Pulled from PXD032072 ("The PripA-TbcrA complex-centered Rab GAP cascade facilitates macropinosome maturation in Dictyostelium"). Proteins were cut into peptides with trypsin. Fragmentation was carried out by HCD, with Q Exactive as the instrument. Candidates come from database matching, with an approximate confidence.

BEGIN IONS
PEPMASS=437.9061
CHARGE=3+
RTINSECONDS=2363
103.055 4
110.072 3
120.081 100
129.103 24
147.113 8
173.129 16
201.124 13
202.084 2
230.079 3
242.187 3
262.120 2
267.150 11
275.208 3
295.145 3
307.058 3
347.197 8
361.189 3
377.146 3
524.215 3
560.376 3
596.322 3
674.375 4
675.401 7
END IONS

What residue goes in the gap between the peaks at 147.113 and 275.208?
A residue mass of 128.095, that of lysine (K), matches the observed gap of 128.095.

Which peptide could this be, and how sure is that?
FFNDLDATIKK - very strong

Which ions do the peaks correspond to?
147.113 = y1 | 275.208 = y2 | 560.376 = y5 | 675.401 = y6 | 295.145 = b2 | 524.215 = b4 | 129.103 = y1-H2O | 267.150 = a2 | 202.084 = internal-ND-CO | 230.079 = internal-ND | 242.187 = internal-IK | 262.120 = internal-FN | 377.146 = internal-FND | 120.081 = imm. F